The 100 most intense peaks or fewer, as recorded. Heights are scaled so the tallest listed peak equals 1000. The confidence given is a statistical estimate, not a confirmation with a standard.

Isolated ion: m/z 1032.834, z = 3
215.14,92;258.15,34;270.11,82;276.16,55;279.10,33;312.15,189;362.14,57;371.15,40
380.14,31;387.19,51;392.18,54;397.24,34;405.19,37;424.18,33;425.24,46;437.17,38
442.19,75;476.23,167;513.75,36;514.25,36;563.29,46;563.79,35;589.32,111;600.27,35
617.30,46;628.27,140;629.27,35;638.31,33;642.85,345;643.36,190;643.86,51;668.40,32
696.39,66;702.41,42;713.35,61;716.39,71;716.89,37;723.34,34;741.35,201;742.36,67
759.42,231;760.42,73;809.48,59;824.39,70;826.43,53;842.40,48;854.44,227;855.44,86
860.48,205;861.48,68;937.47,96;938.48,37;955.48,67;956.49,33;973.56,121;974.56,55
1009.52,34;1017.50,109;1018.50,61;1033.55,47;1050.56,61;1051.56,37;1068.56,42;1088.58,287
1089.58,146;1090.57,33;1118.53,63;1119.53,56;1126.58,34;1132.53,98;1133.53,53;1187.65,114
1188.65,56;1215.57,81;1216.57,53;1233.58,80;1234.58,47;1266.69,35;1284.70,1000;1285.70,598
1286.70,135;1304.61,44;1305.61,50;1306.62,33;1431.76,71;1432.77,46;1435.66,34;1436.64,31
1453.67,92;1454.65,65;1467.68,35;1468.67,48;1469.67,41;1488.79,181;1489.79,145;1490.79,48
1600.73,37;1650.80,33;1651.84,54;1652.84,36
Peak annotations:
- y4-NH3+, 514.25
- y8+, 1017.50
- y8+ isotope, 1018.50
- y9+, 1118.53
- y9+ isotope, 1119.53
- y10+, 1304.61
- y10+ isotope, 1305.61
- y10+ 2nd isotope, 1306.62
- y11+, 1467.68
- y11+ isotope, 1468.67
- y11+ 2nd isotope, 1469.67
Hits:
* QPSC(cam)ALQQLVLYDIYWTEEVEDQLR (fairly high)
Molecular formula: C138H210N34O45S | Cleavages seen: 4 of 24 | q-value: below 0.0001 | Species: Cricetulus griseus | Precursor neutral mass: 3095.480 Da

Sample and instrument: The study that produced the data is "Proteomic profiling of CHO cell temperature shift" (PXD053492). The sample was taken from Cricetulus griseus. Sample details: strain: CHO-K1 (monoclonal antibody producing); material: cells; medium: SFM-II; treatment: 37 °C (no shift). Protein cleavage by trypsin. For these measurements the instrument was Orbitrap Eclipse and fragmentation was done by HCD.